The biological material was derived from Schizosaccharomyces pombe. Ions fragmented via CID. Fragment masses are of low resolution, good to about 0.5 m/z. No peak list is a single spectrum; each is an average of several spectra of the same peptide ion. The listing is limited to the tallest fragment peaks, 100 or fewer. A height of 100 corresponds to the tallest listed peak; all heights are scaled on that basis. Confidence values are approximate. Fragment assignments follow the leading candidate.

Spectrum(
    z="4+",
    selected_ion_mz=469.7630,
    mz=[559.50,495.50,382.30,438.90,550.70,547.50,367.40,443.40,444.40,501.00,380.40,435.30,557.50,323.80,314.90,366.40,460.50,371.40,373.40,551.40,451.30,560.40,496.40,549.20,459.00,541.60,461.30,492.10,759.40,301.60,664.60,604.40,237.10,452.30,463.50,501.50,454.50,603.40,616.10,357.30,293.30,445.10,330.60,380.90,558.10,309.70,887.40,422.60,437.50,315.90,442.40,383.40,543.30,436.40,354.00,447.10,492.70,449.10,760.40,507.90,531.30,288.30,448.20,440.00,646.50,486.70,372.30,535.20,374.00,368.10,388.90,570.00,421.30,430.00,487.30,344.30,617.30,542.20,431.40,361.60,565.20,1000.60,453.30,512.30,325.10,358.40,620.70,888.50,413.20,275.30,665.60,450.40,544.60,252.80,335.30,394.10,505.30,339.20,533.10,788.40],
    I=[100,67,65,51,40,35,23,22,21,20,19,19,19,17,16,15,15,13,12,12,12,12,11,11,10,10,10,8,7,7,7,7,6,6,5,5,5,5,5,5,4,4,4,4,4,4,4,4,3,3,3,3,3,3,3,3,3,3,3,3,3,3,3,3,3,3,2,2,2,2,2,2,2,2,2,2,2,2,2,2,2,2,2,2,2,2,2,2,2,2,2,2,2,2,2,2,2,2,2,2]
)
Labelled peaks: 288.30 [y2 +IR], 512.30 [y4 +SH], 382.30 [y7++ +GGH], 438.90 [y8++ +L], 495.50 [y9++ +I], 559.50 [y10++ +Q], 443.40 [y12+++ +PI], 547.50 [y15+++ +PNT], 237.10 [b2 +VH], 549.20 [b5 +PNT], 323.80 [b6++ +P], 759.40 [b7 +I], 380.40 [b7++], 887.40 [b8 +Q], 1000.60 [b9 +I], 501.00 [b9++], 557.50 [b10++ +L], 435.30 [b8-H2O++], 760.40 [b7 M+1], 888.50 [b8 M+1]
Top hit: VHPNTPIQILGGHSHIR
Reliability: secure
PTMs: none | Calculated monoisotopic mass: 1875.0227 Da | Intensity explained: 52% | Cleavages seen: 9 of 16 | Organism: Schizosaccharomyces pombe